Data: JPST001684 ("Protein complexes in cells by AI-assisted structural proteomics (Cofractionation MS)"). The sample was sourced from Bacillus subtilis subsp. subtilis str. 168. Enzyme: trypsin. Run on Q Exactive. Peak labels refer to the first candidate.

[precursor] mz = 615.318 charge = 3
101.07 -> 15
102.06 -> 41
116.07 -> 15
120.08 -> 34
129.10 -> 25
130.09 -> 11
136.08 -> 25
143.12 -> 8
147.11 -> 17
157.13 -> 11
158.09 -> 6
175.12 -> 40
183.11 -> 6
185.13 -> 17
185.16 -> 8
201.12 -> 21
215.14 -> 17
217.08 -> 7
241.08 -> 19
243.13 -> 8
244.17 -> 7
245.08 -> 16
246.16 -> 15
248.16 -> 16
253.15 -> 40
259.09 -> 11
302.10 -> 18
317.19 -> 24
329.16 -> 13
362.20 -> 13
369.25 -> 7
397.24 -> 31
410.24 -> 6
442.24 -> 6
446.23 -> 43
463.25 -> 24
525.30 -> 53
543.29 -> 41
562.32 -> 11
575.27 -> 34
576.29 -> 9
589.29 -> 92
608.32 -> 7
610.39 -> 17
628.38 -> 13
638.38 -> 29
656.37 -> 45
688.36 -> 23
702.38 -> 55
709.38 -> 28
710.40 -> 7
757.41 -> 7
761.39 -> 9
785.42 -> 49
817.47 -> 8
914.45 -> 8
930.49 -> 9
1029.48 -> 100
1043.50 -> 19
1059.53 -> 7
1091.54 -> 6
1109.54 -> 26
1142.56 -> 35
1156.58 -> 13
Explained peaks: b9 (1029.48) | y5 (589.29) | y6 (702.38) | b7 (785.42) | b6 (656.37) | y4 (446.23) | imm(E) (102.06) | b5 (543.29) | y1 (175.12) | b10 (1142.56) | y3 (317.19) | internal EE-H2O (241.08) | internal IT (215.14) | internal ED (245.08) | y2 (246.16) | a6 (628.38) | b3 (329.16) | internal EE (259.09) | y8 (930.49) | b8 (914.45) | internal IE (243.13) | internal ED-CO (217.08) | y9 (1059.53) | b4 (442.24) | y1-NH3 (158.09)
Sequence: RGDITIEEDLIE(+14.02)EAAR (fairly high, 85%); alternatively another sequence or form (very low, 15%)
Modified residues: methylation on E12
Theoretical neutral mass: 1842.9323 Da
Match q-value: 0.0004
Source protein: Phenylalanine--tRNA ligase beta subunit (pheT, P17922)
Residues: 460-475